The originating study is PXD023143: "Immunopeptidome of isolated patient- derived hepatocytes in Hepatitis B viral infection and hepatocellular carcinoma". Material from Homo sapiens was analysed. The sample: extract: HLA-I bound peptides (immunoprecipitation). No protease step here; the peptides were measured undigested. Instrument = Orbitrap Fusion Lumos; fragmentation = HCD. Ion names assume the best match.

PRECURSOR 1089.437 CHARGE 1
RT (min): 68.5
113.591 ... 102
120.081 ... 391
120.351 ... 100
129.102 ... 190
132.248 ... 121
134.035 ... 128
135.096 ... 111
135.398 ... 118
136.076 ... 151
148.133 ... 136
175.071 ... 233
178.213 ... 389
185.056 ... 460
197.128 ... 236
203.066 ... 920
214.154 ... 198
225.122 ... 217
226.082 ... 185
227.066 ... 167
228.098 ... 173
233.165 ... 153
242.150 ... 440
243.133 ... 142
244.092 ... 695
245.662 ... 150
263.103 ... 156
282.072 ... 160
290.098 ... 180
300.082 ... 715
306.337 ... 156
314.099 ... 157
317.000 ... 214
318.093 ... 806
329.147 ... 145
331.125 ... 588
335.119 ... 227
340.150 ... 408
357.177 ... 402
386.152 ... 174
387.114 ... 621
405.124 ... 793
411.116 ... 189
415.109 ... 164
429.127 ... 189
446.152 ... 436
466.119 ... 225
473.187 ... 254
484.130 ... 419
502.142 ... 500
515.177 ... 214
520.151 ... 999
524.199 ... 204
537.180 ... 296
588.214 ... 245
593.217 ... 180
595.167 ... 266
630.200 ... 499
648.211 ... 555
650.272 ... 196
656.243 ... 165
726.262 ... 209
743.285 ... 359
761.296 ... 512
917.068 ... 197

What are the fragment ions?
329.15 y2 +FY, 203.07 b2 +DS, 318.09 b3 +D, 405.12 b4 +S, 520.15 b5 +D, 648.21 b6 +Q, 761.30 b7 +L, 387.11 b4-H2O, 502.14 b5-H2O, 630.20 b6-H2O, 743.29 b7-H2O, 175.07 a2, 290.10 a3, 331.13 int. SDQ, 357.18 int. DQL, 446.15 int. DSDQ, 120.08 immonium F, 136.08 immonium Y

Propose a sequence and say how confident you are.
1. DSDSDQLFY, confident